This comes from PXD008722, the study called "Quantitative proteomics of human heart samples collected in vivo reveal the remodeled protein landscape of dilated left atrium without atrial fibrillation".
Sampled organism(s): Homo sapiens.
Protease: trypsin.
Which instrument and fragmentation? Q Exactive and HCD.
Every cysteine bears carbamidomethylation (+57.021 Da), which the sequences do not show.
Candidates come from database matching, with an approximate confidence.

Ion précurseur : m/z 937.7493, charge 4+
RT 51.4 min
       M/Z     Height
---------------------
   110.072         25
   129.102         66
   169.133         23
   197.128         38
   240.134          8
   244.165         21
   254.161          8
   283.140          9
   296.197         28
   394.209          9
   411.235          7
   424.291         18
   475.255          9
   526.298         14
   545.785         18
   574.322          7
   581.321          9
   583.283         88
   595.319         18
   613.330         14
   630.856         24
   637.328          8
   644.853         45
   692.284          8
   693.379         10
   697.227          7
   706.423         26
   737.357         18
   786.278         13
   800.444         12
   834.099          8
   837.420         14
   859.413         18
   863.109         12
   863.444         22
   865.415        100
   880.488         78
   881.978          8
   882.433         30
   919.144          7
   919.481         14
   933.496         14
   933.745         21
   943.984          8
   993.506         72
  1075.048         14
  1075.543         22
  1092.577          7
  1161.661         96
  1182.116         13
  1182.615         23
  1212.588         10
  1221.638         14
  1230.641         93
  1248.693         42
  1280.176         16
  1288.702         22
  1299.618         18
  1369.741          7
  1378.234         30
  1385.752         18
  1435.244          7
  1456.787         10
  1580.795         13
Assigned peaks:
- imm(H), 110.072
- y1-H2O, 129.102
- internal PV-CO, 169.133
- internal PV, 197.128
- y2, 244.165
- b2, 254.161
- b5-H2O^2+, 283.140
- internal PVV, 296.197
- internal PGQK, 411.235
- internal KPVV, 424.291
- internal PTLY, 475.255
- y5, 526.298
- b10^2+, 545.785
- internal PTLYV, 574.322
- b5, 583.283
- b11^2+, 595.319
- y6, 613.330
- b12^2+, 644.853
- b13^2+, 693.379
- b7, 737.357
- b15^2+, 800.444
- b23^3+, 834.099
- a8, 837.420
- b24^3+, 863.109
- b24^3+ isotope, 863.444
- b8, 865.415
- y9, 880.488
- b16^2+, 881.978
- b26^3+, 919.144
- b26^3+ isotope, 919.481
- parent-NH3^4+, 933.496
- parent-NH3^4+ isotope, 933.745
- y19^2+, 943.984
- b9, 993.506
- y21^2+, 1075.048
- y21^2+ isotope, 1075.543
- y12, 1161.661
- b22^2+, 1182.116
- b22^2+ isotope, 1182.615
- y24-H2O^2+, 1221.638
- y24^2+, 1230.641
- y13, 1248.693
- y25^2+, 1280.176
- b12, 1288.702
- y27^2+, 1378.234
- b13, 1385.752
- y15, 1456.787
Top candidate: RPEAEPGQKPVVPTLYVTEAEAHSPALPGLSGPQPK (0.99)
PTMs: none
Elemental formula: C168H267N45O52
Bonds covered: 21 of 35
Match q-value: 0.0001
Protein match: Isoform 3 of Obscurin (OBSCN, Q5VST9-3)
Position in protein: 6289-6324
Observed mass: 3746.968 Da
Order taken from the database: R1-P2, E3-E5, P6-G7, T14-L15, T18-E21, P25-A26, P28-L30, G32-Q34, P35-K36